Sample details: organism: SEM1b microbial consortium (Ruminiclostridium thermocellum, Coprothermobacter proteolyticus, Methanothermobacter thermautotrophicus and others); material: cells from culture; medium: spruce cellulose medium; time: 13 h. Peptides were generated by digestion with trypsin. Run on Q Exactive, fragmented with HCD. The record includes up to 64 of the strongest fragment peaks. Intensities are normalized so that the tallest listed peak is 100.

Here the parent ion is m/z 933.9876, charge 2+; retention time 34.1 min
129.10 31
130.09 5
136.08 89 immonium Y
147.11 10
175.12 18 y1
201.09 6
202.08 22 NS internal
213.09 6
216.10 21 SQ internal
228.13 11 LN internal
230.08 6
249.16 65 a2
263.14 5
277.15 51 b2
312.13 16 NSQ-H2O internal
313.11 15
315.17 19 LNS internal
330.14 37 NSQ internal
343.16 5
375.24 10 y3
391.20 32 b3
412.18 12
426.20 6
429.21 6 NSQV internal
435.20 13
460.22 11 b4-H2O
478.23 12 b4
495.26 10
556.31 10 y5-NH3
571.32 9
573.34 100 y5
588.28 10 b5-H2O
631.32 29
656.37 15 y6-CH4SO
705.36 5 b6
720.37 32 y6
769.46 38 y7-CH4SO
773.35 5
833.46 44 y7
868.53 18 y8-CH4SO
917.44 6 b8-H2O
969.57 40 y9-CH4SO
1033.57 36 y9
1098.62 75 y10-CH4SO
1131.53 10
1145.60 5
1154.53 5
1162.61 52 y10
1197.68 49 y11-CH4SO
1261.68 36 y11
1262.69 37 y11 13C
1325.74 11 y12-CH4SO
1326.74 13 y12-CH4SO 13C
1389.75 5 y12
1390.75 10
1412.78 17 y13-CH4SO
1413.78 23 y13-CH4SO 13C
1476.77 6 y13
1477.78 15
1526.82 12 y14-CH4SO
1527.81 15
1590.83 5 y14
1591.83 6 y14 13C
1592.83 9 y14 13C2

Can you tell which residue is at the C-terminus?
Arginine, written R.

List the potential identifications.
YLNSQVETVLM[+15.9949]PTSLR [99%]